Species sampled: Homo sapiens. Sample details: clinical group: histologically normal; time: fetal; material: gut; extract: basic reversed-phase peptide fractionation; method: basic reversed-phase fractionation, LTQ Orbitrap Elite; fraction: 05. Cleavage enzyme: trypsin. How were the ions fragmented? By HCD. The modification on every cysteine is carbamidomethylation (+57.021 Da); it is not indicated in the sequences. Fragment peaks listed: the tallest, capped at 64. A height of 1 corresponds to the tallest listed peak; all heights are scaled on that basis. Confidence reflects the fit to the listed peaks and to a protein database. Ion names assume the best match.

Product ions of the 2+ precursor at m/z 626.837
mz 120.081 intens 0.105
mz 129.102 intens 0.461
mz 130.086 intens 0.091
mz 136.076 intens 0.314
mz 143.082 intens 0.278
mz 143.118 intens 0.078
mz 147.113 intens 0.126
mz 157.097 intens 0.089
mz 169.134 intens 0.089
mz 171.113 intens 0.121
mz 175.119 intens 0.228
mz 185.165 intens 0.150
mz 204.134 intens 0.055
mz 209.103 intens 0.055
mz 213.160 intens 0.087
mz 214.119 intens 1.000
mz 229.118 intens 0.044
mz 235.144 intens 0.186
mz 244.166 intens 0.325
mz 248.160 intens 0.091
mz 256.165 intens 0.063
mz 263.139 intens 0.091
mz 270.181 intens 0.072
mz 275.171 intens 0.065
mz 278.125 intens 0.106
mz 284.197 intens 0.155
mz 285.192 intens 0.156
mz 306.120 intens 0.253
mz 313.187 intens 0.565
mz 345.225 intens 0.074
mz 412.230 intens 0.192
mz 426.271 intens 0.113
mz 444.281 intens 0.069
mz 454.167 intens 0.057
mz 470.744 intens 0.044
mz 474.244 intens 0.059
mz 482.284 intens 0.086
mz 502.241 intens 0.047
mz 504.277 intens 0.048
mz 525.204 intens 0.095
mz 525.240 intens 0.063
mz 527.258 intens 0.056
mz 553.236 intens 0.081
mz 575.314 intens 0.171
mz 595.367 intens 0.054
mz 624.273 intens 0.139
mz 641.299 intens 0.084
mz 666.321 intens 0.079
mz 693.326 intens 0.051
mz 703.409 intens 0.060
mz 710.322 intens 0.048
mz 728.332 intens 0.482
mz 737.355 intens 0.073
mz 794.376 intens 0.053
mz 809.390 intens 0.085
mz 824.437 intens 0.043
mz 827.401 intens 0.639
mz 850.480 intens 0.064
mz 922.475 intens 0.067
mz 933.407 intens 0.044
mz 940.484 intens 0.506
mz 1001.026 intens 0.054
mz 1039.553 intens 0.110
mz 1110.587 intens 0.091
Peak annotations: 214.119 is b(2), 827.401 is y(8), 313.187 is b(3), 940.484 is y(9), 728.332 is y(7), 129.102 is y(1)-H2O, 143.082 is b(1), 412.230 is y(4), 285.192 is a(3), 284.197 is int AVI, 185.165 is int VI-CO, 624.273 is y(6)-NH3, 147.113 is y(1), 171.113 is int AV, 426.271 is b(4), 1039.553 is y(10), 130.086 is y(1)-NH3, 1110.587 is y(11), 213.160 is int VI, 809.390 is y(8)-H2O, 641.299 is y(6), 143.118 is int AV-CO, 922.475 is y(9)-H2O, 275.171 is y(3), 454.167 is int SNDH, 527.258 is y(5), 209.103 is int HA, 204.134 is y(2), 710.322 is y(7)-H2O, 470.744 is y(9)^2+
Candidate sequences:
1. [+43.0058]-VAVIVSNDHAGK: 99%
Modifications: carbamylation on the N-terminus
Formula: C53H89N17O18
Calculated monoisotopic mass: 1251.6571 Da
Cleavages seen: 11 of 11
Protein match: IgGFc-binding protein (FCGBP, Q9Y6R7)